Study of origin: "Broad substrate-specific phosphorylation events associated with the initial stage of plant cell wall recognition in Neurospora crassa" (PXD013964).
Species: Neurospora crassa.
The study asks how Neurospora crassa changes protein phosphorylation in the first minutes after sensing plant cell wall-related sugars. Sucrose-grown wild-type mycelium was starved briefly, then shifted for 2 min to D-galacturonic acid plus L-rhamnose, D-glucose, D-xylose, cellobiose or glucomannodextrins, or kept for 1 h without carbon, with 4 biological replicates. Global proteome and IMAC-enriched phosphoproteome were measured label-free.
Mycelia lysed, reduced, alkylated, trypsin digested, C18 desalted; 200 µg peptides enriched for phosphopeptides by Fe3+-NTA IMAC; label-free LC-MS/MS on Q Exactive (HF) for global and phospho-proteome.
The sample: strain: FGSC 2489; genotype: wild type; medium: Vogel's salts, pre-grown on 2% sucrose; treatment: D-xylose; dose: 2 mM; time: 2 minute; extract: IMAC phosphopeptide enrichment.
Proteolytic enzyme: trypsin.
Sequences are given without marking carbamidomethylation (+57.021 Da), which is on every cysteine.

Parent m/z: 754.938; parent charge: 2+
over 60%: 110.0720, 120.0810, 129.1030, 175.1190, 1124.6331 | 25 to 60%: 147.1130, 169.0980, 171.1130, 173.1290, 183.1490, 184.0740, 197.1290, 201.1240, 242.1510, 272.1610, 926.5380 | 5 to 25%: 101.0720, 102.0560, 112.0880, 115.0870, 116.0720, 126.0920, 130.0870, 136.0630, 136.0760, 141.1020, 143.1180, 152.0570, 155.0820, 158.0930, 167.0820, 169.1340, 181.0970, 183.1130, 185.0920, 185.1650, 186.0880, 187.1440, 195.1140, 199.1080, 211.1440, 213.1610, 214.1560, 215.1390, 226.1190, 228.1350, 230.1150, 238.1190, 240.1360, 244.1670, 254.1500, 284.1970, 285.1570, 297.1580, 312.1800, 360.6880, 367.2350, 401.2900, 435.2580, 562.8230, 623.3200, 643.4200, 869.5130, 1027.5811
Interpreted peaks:
102.0560	imm E
112.0880	imm R-NH3
143.1180	a2
158.0930	y1-NH3
171.1130	b2
175.1190	y1
254.1500	internal-GLT-H2O
272.1610	internal-GLT
284.1970	b3
367.2350	b4-H2O
401.2900	y3
435.2580	y7^2+
562.8230	y10^2+
643.4200	y5
869.5130	y7
926.5380	y8
1027.5811	y9
1124.6331	y10
Sequence: LGLTPTGPELELIR
Conf.: 99%
Modifications: none
Chemical formula: C68H117N17O21
Theoretical neutral mass: 1507.8610 Da
Cleavages seen: 9 of 13
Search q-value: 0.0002
From protein: Phosphotransferase (emp-1, V5IP98)
Location: 371-384